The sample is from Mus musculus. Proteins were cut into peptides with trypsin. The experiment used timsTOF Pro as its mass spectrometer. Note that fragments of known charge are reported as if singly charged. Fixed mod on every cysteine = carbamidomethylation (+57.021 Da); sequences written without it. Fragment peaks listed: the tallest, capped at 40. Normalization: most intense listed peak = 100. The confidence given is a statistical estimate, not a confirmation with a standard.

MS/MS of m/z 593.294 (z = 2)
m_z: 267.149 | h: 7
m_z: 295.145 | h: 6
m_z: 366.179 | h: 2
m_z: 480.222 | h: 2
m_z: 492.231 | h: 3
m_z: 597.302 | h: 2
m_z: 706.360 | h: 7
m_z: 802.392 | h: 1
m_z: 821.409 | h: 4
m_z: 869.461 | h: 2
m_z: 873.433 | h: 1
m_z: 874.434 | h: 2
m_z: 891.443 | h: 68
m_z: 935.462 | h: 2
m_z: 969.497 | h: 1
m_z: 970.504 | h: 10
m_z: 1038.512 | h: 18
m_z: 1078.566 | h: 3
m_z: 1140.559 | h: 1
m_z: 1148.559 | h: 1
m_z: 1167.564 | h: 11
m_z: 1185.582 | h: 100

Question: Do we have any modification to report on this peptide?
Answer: Yes. What should be reported: hydroxyisobutyrylation on K5.

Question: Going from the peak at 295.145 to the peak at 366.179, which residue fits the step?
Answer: The spacing of 71.034 matches alanine (A), whose residue mass is 71.037.

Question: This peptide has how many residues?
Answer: Number of residues: 9.

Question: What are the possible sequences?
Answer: FFANK[hydroxyisobutyryl]ETDK
Estimated probability: 90%
Runners-up: none close

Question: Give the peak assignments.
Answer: 492.231 y4; 706.360 y5; 891.443 y7; 1038.512 y8; 295.145 b2; 366.179 b3; 480.222 b4; 802.392 y6-18; 873.433 y7-18; 267.149 a2; 1185.582 p

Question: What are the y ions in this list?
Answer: y4, y5, y7 and y8.

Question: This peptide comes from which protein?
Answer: Unconventional myosin-VI (Myo6, Q64331), residues 281 to 289.

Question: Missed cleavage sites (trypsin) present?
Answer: No, none.

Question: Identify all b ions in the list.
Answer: b2, b3 and b4.